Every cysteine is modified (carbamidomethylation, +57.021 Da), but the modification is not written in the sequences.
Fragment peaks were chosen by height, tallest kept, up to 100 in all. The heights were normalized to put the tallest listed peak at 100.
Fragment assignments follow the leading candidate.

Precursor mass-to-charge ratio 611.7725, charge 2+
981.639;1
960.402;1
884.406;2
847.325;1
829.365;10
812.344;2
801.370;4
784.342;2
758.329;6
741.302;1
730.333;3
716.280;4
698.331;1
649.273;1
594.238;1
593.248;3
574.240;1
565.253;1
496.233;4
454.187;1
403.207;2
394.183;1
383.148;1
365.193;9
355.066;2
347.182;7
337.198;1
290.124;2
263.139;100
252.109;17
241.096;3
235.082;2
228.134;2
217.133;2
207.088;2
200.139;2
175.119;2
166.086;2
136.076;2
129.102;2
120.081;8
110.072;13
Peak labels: 166.086 is y1 +F, 263.139 is y2 +P, 394.183 is y3 +M, 252.109 is b2 +HN, 365.193 is b3 +I, 496.233 is b4 +M, 758.329 is b6 +DF, 829.365 is b7 +A, 960.402 is b8 +M, 235.082 is b2-NH3, 347.182 is b3-H2O, 593.248 is b5-H2O, 594.238 is b5-NH3, 741.302 is b6-NH3, 812.344 is b7-NH3, 337.198 is a3, 730.333 is a6, 801.370 is a7, 200.139 is int(NI-CO), 228.134 is int(NI), 110.072 is Imm-H, 120.081 is Imm-F
Possible identities:
1. HNIMDFAMPF (firm)
Molecular formula: C56H79N13O14S2
Mass error: -0.5 ppm
Intensity explained: 85%
Cleavages seen: 7 of 9
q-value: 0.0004
Neutral mass: 1221.530 Da
Cleavage: one end was not made by the enzyme
Order not fixed by the main ion series: H1-N2, D5-F6

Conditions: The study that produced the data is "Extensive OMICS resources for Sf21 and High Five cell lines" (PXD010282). Species listed for the study: Spodoptera frugiperda and Trichoplusia ni. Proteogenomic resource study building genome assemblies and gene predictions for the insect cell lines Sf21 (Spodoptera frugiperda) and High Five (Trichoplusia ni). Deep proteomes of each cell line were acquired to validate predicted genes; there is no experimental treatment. Sample details: strain: Sf21; material: cells; extract: tryptic peptides, high pH reversed-phase prefractionated; method: MaxQuant Andromeda peak list, HCD FTMS. Digestion: trypsin. Fragments with a clear isotope pattern were recalculated as singly charged ions.